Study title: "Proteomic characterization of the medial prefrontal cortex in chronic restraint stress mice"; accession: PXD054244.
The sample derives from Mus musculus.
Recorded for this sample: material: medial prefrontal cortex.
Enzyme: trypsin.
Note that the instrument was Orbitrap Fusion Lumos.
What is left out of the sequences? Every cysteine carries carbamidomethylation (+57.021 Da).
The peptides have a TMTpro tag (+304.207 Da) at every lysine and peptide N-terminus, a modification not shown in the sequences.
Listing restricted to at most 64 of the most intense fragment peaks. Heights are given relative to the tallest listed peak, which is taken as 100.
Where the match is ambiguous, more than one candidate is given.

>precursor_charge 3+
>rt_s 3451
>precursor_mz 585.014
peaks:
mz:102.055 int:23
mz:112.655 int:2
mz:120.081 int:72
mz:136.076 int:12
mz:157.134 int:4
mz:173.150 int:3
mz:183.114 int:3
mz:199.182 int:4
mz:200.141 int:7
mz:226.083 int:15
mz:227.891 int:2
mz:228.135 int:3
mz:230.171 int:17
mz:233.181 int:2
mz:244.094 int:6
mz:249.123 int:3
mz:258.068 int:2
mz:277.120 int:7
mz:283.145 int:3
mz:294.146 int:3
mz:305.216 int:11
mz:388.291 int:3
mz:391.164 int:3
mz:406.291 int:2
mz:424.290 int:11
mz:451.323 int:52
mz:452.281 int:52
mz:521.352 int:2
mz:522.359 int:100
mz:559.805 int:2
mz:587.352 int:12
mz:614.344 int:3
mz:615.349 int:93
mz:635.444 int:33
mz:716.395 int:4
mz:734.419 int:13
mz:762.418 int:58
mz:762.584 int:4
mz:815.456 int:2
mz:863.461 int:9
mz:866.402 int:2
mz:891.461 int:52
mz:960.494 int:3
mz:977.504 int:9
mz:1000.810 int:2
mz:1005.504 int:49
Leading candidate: FYFENLLAK
Conf.: 99%
Calculated mass: 1752.0107 Da | Bond coverage: 8 of 8 | Protein: Calcium/calmodulin-dependent protein kinase type II subunit beta (Camk2b, P28652) | Species: Mus musculus | Residues whose order the peaks leave open: none
Labelled peaks:
* 451.323 = y1 +K
* 522.359 = y2 +A
* 635.444 = y3 +L
* 452.281 = b1 +F
* 615.349 = b2 +Y
* 762.418 = b3 +F
* 891.461 = b4 +E
* 1005.504 = b5 +N
* 424.290 = a1
* 587.352 = a2
* 734.419 = a3
* 863.461 = a4
* 977.504 = a5
* 200.141 = int(NL-CO)
* 226.083 = int(EN-H2O)
* 228.135 = int(NL)
* 244.094 = int(EN)
* 249.123 = int(FE-CO)
* 277.120 = int(FE)
* 391.164 = int(FEN)
* 102.055 = imm(E)
* 120.081 = imm(F)
* 136.076 = imm(Y)
* 305.216 = cleaved tag